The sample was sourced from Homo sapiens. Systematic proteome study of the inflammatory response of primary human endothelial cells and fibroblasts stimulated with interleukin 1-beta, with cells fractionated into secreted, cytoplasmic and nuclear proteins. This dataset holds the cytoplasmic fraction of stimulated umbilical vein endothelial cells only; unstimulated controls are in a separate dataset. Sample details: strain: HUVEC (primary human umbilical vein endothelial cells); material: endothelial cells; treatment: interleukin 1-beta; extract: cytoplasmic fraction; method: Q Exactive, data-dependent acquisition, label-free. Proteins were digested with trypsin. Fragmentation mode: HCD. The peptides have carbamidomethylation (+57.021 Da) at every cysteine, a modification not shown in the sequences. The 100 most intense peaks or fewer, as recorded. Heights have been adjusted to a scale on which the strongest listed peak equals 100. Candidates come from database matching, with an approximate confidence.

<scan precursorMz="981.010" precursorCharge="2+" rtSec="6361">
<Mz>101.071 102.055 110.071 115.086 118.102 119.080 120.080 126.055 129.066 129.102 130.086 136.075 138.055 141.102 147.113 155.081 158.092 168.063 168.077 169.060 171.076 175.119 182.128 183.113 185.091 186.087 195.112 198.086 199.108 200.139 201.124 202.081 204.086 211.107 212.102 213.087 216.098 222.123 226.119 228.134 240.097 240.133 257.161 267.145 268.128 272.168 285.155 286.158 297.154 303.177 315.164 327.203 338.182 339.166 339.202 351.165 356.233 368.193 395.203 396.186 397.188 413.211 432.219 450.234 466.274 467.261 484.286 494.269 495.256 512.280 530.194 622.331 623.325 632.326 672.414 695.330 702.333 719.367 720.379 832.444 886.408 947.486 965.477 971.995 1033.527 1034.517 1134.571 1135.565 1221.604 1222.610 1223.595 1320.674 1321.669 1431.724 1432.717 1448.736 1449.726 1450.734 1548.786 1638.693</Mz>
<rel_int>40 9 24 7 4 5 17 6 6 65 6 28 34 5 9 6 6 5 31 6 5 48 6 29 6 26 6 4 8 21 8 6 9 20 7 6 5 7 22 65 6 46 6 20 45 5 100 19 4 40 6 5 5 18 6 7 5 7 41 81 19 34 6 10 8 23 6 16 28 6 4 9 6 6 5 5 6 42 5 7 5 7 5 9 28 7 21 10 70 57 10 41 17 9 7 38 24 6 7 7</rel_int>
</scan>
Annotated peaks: 101.071 -> a1, 102.055 -> imm. E, 129.066 -> internal GA, 158.092 -> a2, 168.077 -> b2-H2O, 169.060 -> b2-NH3, 175.119 -> y1, 183.113 -> internal IS-H2O, 186.087 -> b2, 200.139 -> internal VQ-CO, 201.124 -> internal IS, 202.081 -> internal SN, 228.134 -> internal VQ, 257.161 -> a3, 267.145 -> b3-H2O, 268.128 -> b3-NH3, 285.155 -> b3, 286.158 -> b3 13C, 297.154 -> internal QVS-H2O, 303.177 -> y3, 315.164 -> internal QVS, 327.203 -> internal VQV, 395.203 -> b4-H2O, 396.186 -> b4-NH3, 397.188 -> b4-NH3 13C, 413.211 -> b4, 432.219 -> y4, 484.286 -> a5, 494.269 -> b5-H2O, 495.256 -> b5-NH3, 512.280 -> b5, 622.331 -> b6-H2O, 719.367 -> y7, 832.444 -> y8, 971.995 -> p-NH3 2+, 1033.527 -> y10, 1134.571 -> y11, 1135.565 -> y11 13C, 1221.604 -> y12, 1222.610 -> y12 13C, 1320.674 -> y13, 1321.669 -> y13 13C, 1448.736 -> y14
Top candidate: QGVQVQVSTSNISSLEGAR at M+1
Assignment confidence: 0.90
Chemical formula: C80H138N26O31
Calculated mass: 1959.0021 Da
Matched intensity: 65%
Bonds covered: 13 of 18
Protein's organism: Homo sapiens
Measured neutral mass: 1960.005 Da (M+1 peak)